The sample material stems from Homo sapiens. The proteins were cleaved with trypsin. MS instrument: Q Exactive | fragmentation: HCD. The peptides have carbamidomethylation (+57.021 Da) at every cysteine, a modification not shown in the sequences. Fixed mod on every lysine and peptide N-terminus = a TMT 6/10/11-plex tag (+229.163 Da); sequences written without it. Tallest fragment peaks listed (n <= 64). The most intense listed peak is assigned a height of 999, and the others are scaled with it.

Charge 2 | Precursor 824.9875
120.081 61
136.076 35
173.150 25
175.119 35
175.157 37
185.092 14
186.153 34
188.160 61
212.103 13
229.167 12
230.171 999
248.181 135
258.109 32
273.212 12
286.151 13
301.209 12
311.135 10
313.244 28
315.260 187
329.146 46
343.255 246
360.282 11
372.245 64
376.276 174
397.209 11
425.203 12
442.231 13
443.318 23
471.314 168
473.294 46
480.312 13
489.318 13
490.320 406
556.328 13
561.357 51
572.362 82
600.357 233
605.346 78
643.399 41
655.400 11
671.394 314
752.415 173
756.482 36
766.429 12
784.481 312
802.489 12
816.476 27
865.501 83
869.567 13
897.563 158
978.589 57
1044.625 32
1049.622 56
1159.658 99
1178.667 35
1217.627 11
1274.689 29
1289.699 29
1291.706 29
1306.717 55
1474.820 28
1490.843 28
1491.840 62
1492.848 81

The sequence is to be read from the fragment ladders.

Precursor: m/z 824.9875; charge: 2+; neutral mass: 1647.960 Da.

The y ions, taken from the C-terminus, build up from water plus a proton (19.018):
y1 376.276: +357.258 = K(+229.16)
y2 490.320: +114.044 = N
y3 605.346: +115.026 = D
y4 752.415: +147.069 = F
y5 865.501: +113.086 = L/I
y6 978.589: +113.088 = L/I
y7 1049.622: +71.033 = A
y8 1178.667: +129.045 = E
y9 1306.717: +128.050 = Q
Gap between the last y ion and the whole peptide (MH+): 342.25 = L/I with the terminal +229.16

For the b series, read from the N-terminus and start from a proton (1.007):
b1 343.255: +342.248 = L/I with the terminal +229.16
b2 471.314: +128.059 = Q
b3 600.357: +129.043 = E
b4 671.394: +71.037 = A
b5 784.481: +113.087 = L/I
b6 897.563: +113.082 = L/I
b7 1044.625: +147.062 = F
b8 1159.658: +115.033 = D
Last b ion to whole peptide (MH+, less water): 471.30 = tentatively K(+229.16) + N, order unknown

Sequence matched: IQEALIFDNK (theoretical mass 1647.960 Da). The mass differences alone cannot distinguish L from I.

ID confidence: very strong
Fragment matches:
y1 +K: 376.28
y2 +N: 490.32
y3 +D: 605.35
y4 +F: 752.42
y5 +I: 865.50
y6 +L: 978.59
y7 +A: 1049.62
y8 +E: 1178.67
y9 +Q: 1306.72
b1 +I: 343.26
b2 +Q: 471.31
b3 +E: 600.36
b4 +A: 671.39
b5 +L: 784.48
b6 +I: 897.56
b7 +F: 1044.63
b8 +D: 1159.66
y2-17: 473.29
y9-17: 1289.70
a1: 315.26
a2: 443.32
a3: 572.36
a4: 643.40
a5: 756.48
a6: 869.57
prec-17^2: 816.48
QE internal: 258.11
QEA-18 internal: 311.14
QEA internal: 329.15
QEAL internal: 442.23
immonium F: 120.08
cleaved tag: 230.17